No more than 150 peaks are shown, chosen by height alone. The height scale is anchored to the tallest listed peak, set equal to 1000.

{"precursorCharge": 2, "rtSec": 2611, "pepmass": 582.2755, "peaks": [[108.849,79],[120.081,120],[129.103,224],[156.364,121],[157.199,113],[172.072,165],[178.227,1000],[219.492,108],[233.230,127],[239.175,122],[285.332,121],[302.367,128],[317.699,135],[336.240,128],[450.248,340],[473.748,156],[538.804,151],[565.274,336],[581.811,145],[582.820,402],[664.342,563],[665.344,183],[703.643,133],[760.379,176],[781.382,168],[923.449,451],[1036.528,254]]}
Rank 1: GNNDVVDGAFR
How sure: 0.90
Next best: none found
Modifications: none
Theoretical neutral mass: 1162.5367 Da
Precursor mass error: -0.2 ppm
Backbone bonds with an ion: 4 of 10
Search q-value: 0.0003
Protein match: Transportin, putative (PBANKA_1126400, A0A509AP82)
Residues: 151-161
Residues the ladder does not order: G1-N2, N3-V5, G8-R11
Fragment ions: [(450.248, "y4"), (565.274, "y5"), (664.342, "y6"), (172.072, "b2"), (120.081, "imm(F)"), (665.344, "y6 iso1")]

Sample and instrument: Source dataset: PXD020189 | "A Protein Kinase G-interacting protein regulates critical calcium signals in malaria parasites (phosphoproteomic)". Derived from Plasmodium berghei ANKA. Recorded for this sample: strain: ANKA. The peptides come from proteins digested with trypsin. The data come from Orbitrap Fusion Lumos.